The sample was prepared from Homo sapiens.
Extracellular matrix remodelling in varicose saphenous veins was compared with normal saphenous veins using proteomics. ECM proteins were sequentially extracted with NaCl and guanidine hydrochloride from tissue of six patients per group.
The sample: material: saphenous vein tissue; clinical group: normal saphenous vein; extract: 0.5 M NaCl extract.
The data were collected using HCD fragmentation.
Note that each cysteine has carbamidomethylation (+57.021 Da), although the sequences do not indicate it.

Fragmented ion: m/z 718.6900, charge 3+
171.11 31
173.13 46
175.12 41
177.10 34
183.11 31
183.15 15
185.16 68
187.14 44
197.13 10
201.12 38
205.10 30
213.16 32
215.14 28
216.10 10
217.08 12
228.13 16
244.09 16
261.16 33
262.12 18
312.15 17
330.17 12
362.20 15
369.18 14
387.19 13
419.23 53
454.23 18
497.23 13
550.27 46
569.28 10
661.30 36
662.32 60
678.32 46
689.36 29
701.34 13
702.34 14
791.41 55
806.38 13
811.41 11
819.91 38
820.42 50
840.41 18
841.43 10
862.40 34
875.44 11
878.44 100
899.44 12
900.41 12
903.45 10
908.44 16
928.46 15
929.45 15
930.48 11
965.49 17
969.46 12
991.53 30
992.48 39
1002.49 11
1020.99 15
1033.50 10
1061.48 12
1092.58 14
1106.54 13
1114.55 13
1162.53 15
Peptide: QTDKPFDQTTISLQMGTNK isolated at M+1
How sure: 0.90
PTMs: none; Calculated monoisotopic mass: 2152.0470 Da; Explained intensity: 29%; Protein: Calponin-3 (CNN3, Q15417); Position in protein: 194-212; Taxon: Homo sapiens; Observed mass: 2153.048 Da (M+1 peak)
Peak annotations: 261.16 -> y2; 362.20 -> y3; 419.23 -> y4; 550.27 -> y5; 678.32 -> y6; 791.41 -> y7; 878.44 -> y8; 991.53 -> y9; 1092.58 -> y10; 1061.48 -> b9; 1162.53 -> b10; 661.30 -> y6-NH3; 1033.50 -> a9